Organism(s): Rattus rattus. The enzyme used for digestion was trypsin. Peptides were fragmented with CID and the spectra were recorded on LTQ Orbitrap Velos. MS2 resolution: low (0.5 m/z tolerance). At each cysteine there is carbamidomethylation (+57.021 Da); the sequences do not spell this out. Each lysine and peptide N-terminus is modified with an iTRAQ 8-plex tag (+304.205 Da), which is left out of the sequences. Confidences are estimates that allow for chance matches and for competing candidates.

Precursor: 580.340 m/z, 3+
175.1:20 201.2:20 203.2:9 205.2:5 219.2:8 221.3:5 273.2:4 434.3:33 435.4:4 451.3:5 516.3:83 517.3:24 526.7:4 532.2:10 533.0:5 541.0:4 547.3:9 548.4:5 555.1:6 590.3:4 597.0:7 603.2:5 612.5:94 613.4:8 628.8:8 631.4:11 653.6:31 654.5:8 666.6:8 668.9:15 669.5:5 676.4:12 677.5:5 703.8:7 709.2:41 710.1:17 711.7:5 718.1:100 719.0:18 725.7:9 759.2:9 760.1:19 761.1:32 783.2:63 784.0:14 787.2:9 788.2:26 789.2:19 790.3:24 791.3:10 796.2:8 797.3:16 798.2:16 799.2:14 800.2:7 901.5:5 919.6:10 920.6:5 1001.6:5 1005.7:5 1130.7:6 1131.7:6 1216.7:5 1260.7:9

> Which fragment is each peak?
175.1 y1, 273.2 y2-NH3, 434.3 b1, 435.4 b1 13C, 516.3 y4, 517.3 y4 13C, 532.2 y6++, 547.3 b2, 555.1 b4++, 597.0 y7++, 612.5 b5++, 631.4 y5, 653.6 y8++, 668.9 b6++, 676.4 b3, 677.5 b3 13C, 725.7 b7++, 783.2 b8++

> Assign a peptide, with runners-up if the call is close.
ELEKDLIDR
P(correct): 99%
Competing matches: nothing close

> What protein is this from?
Pyruvate carboxylase, mitochondrial (Pc, P52873, Rattus norvegicus), residues 989 to 997.